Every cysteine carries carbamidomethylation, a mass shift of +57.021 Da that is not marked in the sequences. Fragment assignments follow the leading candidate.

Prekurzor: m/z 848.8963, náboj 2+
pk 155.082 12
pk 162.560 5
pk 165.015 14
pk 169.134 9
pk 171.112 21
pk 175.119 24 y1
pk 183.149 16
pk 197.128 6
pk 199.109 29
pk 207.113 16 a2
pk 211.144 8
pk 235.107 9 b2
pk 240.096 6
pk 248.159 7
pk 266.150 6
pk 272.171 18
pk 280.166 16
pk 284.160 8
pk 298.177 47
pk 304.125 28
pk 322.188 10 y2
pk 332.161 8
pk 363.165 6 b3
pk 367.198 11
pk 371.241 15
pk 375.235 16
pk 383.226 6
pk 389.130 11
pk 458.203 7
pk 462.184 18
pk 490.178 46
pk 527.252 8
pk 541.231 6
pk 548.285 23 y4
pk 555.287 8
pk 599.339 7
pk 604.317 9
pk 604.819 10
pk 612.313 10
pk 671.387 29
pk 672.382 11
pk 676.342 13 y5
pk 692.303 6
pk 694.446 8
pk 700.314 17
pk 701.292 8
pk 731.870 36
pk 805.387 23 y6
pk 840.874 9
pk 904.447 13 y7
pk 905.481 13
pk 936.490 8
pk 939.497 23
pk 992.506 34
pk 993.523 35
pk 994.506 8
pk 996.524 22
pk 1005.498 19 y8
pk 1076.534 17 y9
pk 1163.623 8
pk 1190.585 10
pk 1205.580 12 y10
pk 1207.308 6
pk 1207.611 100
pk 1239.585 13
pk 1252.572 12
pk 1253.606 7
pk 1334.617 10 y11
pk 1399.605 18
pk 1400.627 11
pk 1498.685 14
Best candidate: YAQEEATVEQPEFR
Match confidence: 0.99
Monoisotopic mass: 1695.7740 Da; Precursor mass error: +2.4 ppm; Matched intensity: 18%; Cleavages seen: 11 of 13; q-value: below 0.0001; Protein: Small G protein signaling modulator 3 (SGSM3, Q2KI13); Protein positions: 29-42; Species: Bos taurus; Measured neutral mass: 1695.778 Da; Order not fixed by the main ion series: Y1-A2, P11-E12

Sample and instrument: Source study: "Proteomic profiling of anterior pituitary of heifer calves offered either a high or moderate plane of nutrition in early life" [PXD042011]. The sample material stems from Bos taurus. Experimental condition: material: anterior pituitary; treatment: high plane of nutrition; time: 21 weeks of age. The proteins underwent trypsin digestion. The instrument was Q Exactive HF, and the fragmentation method was HCD.